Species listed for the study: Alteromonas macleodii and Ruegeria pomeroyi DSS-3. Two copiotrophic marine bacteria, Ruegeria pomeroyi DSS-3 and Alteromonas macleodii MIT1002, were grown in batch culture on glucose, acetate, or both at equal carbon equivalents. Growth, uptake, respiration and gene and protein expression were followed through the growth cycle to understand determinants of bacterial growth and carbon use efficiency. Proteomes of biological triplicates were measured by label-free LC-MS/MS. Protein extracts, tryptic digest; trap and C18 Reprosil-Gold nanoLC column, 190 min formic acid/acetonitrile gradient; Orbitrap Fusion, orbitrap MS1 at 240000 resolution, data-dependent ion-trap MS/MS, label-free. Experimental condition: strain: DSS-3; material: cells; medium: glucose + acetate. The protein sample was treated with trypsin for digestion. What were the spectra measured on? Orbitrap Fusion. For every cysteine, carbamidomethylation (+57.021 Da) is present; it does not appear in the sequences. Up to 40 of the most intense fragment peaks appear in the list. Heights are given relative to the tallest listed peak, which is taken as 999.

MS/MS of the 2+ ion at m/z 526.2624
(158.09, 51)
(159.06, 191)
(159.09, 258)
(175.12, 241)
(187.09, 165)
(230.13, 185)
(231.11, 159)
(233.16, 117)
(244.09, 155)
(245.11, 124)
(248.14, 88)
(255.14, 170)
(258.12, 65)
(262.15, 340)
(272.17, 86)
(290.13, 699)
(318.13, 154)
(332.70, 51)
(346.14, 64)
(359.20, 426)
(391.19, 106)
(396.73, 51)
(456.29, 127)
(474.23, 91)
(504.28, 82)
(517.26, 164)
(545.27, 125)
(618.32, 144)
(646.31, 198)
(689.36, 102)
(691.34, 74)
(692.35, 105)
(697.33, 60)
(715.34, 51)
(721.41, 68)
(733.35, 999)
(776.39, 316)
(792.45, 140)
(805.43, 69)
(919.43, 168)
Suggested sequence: QFSANIESR
Certainty: confident
Mods: none | Formula: C44H70N14O16 | Theoretical neutral mass: 1050.5094 Da | Bonds covered: 7 of 8 | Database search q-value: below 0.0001 | Protein's organism: Ruegeria pomeroyi | Neutral mass: 1050.510 Da | Stretches of unproven order: Q1-F2
Peak identities: 175.12: y1, 262.15: y2, 391.19: y3, 504.28: y4, 618.32: y5, 689.36: y6, 776.39: y7, 158.09: y1-17, 258.12: b2-18, 346.14: b3-17, 248.14: a2, 517.26: prec-18(2+)
Probably mixed in: MWSTADSPR/2 at m/z 525.74, with 272.17: y2, 318.13: b2, 359.20: y3, 474.23: y4, 545.27: y5, 646.31: y6, 733.35: y7, 919.43: y8